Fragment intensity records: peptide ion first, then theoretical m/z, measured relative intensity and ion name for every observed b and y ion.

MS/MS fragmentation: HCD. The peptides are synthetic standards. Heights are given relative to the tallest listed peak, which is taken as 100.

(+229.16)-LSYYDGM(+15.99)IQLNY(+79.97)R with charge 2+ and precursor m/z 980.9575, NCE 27
175.119 14 y1
343.254 31 b1
430.286 14 b2
532.192 10 y3
593.350 17 b3
645.276 12 y4
756.413 9 b4
871.440 100 b5
928.461 8 b6
1075.497 11 b7
1090.475 50 y8
1188.581 9 b8
1205.502 9 y9
1316.639 7 b9
1368.565 7 y10
1618.661 9 y12

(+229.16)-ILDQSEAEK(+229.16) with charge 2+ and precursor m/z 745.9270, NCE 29
343.254 41 b1
376.276 28 y1
456.338 27 b2
460.748 2 y6^2
505.318 8 y2
571.365 100 b3
576.355 26 y3
699.424 16 b4
705.398 10 y4
786.456 8 b5
792.430 20 y5
915.498 18 b6
920.489 68 y6
986.536 10 b7
1035.516 24 y7
1115.578 20 b8
1148.600 43 y8

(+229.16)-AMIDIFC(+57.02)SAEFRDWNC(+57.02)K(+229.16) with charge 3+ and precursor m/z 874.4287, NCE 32
301.207 44 b1
376.276 24 y1
432.248 42 b2
536.306 19 y2
545.332 19 b3
554.282 3 y6^2
627.816 45 y7^2
650.349 19 y3
660.359 100 b4
692.337 2 y8^2
727.856 5 y9^2
771.372 5 y10^2
773.443 42 b5
835.915 6 b12^2
836.429 38 y4
851.387 8 y11^2
893.429 21 b13^2
920.511 25 b6
924.922 13 y12^2
951.456 20 y5
981.464 46 y13^2
986.468 2 b14^2
1038.977 20 y14^2
1043.490 4 b15^2
1080.542 8 b7
1095.519 13 y15^2
1107.557 2 y6
1123.505 3 b16^2
1161.039 20 y16^2
1167.574 5 b8
1238.611 9 b9
1254.625 4 y7
1367.654 16 b10
1383.668 2 y8
1454.705 2 y9
1514.722 3 b11
1701.767 4 y11
1848.836 5 y12

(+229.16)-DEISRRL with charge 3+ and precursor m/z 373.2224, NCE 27
222.656 1 y3^2
266.172 18 y4^2
288.203 3 y2
322.714 49 y5^2
345.197 45 b1
387.235 50 y6^2
415.732 6 b5^2
474.240 100 b2
493.783 3 b6^2
587.324 7 b3

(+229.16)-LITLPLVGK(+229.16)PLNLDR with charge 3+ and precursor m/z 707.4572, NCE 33
175.119 91 y1
343.254 66 b1
403.230 8 y3
456.338 42 b2
517.273 7 y4
557.386 49 b3
571.348 22 y8^2
620.882 13 y9^2
670.470 73 b4
697.481 100 b9^2
725.951 80 y11^2
727.410 51 y6
782.493 13 y12^2
802.549 10 b11^2
833.017 41 y13^2
859.571 6 b12^2
880.607 12 b6
889.559 34 y14^2
973.626 71 b14^2
979.675 7 b7
1084.668 6 y7
1141.689 27 y8
1240.757 8 y9
1450.894 22 y11

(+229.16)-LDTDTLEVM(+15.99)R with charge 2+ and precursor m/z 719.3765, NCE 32
175.119 60 y1
343.254 40 b1
458.281 80 b2
674.356 100 b4
764.397 20 y6
775.404 40 b5
888.488 40 b6
1017.530 100 b7
1116.599 40 b8

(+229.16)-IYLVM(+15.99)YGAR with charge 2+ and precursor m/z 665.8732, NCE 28
175.119 50 y1
343.254 100 b1
506.318 25 b2
619.402 25 b3
718.470 25 b4
988.492 25 y8

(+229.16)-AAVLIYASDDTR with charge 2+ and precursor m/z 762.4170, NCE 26
175.119 5 y1
276.167 100 y2
301.207 8 b1
372.244 10 b2
391.194 15 y3
471.313 14 b3
584.397 15 b4
593.253 1 y5
664.290 4 y6
697.481 21 b5
827.353 11 y7
860.544 8 b6
931.581 7 b7
940.437 10 y8
1018.613 2 b8
1053.521 11 y9
1133.640 12 b9
1152.589 7 y10
1223.627 7 y11
1248.667 58 b10
1349.715 1 b11

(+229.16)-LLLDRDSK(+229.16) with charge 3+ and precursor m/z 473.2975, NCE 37
232.158 2 y2^2
343.254 43 b1
367.722 100 y4^2
376.276 33 y1
420.779 13 b5^2
425.235 4 y5^2
456.338 73 b2
463.308 76 y2
478.292 29 b6^2
481.777 9 y6^2
521.808 4 b7^2
538.319 29 y7^2
569.422 34 b3
578.335 53 y3
684.449 62 b4
955.577 1 b6
962.547 1 y6
1075.631 1 y7

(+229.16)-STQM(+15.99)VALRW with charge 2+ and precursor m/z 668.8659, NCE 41
205.097 18 y1
317.202 52 b1
361.198 17 y2
418.250 48 b2
474.282 12 y3
545.319 20 y4
546.308 100 b3
566.821 4 b8^2
644.388 24 y5
693.344 29 b4
792.412 8 b5
863.449 6 b6
976.534 6 b7

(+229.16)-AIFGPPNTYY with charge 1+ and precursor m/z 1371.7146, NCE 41
301.207 100 b1
345.145 2 y2
414.291 54 b2
561.360 27 b3
618.381 20 b4
657.288 1 y5
754.341 3 y6
926.530 1 b7